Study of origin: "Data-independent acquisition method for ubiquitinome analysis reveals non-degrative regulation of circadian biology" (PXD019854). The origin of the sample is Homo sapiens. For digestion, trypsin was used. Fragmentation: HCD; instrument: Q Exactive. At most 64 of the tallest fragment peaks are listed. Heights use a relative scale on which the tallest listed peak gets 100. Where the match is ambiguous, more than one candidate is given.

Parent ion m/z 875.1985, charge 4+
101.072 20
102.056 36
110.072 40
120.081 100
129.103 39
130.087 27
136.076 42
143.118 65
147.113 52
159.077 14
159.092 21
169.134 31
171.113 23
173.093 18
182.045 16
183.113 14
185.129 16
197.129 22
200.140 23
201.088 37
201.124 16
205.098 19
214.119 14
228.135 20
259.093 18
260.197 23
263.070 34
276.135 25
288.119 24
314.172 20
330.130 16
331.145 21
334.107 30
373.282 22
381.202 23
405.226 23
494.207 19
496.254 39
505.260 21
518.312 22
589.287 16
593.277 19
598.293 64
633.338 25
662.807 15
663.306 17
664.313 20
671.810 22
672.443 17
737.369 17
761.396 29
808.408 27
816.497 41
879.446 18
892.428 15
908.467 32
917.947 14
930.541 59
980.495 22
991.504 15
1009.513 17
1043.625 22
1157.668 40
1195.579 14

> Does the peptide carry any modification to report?
Yes, as follows: oxidation on M12 and a diglycine remnant of ubiquitin on K29.

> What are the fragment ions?
m/z 147.113: y1 +K
m/z 260.197: y2 +L
m/z 373.282: y3 +L
m/z 672.443: y5 +GK(+114.04)
m/z 816.497: y7 +GS
m/z 930.541: y8 +N
m/z 1043.625: y9 +L
m/z 1157.668: y10 +N
m/z 808.408: y29++++
m/z 197.129: b2 +PV
m/z 405.226: b4 +AH
m/z 518.312: b5 +I
m/z 633.338: b6 +D
m/z 761.396: b7 +Q
m/z 381.202: b7++
m/z 908.467: b8 +F
m/z 1009.513: b9 +T
m/z 505.260: b9++
m/z 1195.579: b11 +AD
m/z 598.293: b11++
m/z 671.810: b12++ +M(+15.99)
m/z 129.103: y1-H2O
m/z 130.087: y1-NH3
m/z 991.504: b9-H2O
m/z 496.254: b9-H2O++
m/z 589.287: b11-H2O++
m/z 662.807: b12-H2O++
m/z 169.134: a2
m/z 143.118: internal-VA-CO
m/z 159.077: internal-SA
m/z 171.113: internal-VA
m/z 173.093: internal-TA
m/z 185.129: internal-LA
m/z 200.140: internal-NL-CO
m/z 201.088: internal-AE
m/z 214.119: internal-VN
m/z 228.135: internal-NL
m/z 259.093: internal-EE
m/z 263.070: internal-DM(+15.99)
m/z 276.135: internal-QF
m/z 288.119: internal-TAD
m/z 314.172: internal-AEL
m/z 330.130: internal-AEE
m/z 334.107: internal-ADM(+15.99)
m/z 101.072: imm Q
m/z 102.056: imm E
m/z 110.072: imm H
m/z 120.081: imm F
m/z 663.306: b12-H2O++ iso1

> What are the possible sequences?
PVAHIDQFTADM(+15.99)LGSAELAEEVNLNGSGK(+114.04)LLK [confident, 99%]